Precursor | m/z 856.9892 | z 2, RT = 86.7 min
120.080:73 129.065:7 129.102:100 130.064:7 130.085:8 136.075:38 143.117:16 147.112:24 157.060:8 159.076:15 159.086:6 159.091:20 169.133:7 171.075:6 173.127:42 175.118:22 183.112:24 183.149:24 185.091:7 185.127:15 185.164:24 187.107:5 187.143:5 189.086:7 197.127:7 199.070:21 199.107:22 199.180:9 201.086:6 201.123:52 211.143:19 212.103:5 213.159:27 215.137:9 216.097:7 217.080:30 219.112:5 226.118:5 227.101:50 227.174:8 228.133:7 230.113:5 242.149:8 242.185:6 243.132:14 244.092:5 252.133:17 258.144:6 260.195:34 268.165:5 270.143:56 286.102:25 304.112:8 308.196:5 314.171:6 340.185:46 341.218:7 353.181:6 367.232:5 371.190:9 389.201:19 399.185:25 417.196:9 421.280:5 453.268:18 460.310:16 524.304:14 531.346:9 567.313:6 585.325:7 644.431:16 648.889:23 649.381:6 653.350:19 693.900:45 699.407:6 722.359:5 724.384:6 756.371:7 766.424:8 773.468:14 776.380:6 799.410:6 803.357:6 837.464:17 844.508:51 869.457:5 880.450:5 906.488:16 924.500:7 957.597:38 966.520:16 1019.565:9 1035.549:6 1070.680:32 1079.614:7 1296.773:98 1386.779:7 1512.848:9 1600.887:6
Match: ISSEPELLAELASLKL
How sure: 99%
Calculated monoisotopic mass: 1711.9608 Da | Mass error: +1.8 ppm | Explained intensity: 42% | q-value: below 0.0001 | Protein's organism: Phaeodactylum tricornutum | Observed mass: 1711.964 Da | Order taken from the database: I1-S2, S3-E4, P5-E6, S13-L14, K15-L16
Annotation:
a2	173.13
b2-18	183.11
b2	201.12
y2-18	242.19
y2	260.20
b3-18	270.14
int SSE-18	286.10
int SSE	304.11
int LAE	314.17
int PEL	340.19
a4	389.20
b4-18	399.19
b4	417.20
int PELL	453.27
y4	460.31
int PELLA	524.30
y5	531.35
y6	644.43
y12^2	648.89
int PELLAE	653.35
b7	756.37
y7	773.47
y8	844.51
b8	869.46
y9	957.60
y10	1070.68
y12	1296.77
y14	1512.85

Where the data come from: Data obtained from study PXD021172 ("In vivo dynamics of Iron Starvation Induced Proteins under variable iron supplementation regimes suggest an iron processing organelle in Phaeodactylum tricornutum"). Sample source (organism): Phaeodactylum tricornutum. Sample conditions: material: cells. The digestion used trypsin. The peptides were measured on Q Exactive Plus.